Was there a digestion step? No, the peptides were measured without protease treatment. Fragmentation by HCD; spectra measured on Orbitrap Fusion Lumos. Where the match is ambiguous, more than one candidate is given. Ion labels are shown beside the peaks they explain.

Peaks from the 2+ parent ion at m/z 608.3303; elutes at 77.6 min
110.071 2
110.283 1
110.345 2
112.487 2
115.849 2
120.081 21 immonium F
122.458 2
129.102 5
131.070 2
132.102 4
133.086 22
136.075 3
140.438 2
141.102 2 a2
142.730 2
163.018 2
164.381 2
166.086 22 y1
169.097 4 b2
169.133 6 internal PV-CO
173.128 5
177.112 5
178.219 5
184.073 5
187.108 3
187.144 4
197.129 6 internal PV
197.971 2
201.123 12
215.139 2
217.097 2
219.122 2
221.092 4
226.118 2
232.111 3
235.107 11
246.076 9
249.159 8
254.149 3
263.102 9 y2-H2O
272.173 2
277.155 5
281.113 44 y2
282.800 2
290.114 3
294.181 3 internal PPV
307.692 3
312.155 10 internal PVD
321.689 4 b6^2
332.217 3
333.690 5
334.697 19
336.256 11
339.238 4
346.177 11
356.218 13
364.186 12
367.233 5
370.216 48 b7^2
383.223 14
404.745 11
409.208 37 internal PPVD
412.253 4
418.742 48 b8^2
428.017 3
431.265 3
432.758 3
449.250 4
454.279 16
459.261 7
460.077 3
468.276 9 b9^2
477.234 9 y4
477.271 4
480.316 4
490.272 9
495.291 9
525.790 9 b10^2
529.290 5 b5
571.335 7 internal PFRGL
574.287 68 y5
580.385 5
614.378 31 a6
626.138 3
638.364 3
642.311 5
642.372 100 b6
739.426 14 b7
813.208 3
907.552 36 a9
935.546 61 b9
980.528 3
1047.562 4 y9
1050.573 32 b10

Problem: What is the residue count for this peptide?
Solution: Its length is 11 residues.

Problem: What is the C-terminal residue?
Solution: Phenylalanine, symbol F.

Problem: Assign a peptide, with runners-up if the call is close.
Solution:
#1 APFRGLPPVDF: 0.99

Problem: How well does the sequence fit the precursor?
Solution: Theoretical m/z = 608.3297, thus error = +1.0 ppm.

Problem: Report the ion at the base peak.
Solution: At m/z 642.372: b6, corresponding to the first 6 residues (APFRGL), charge 1+.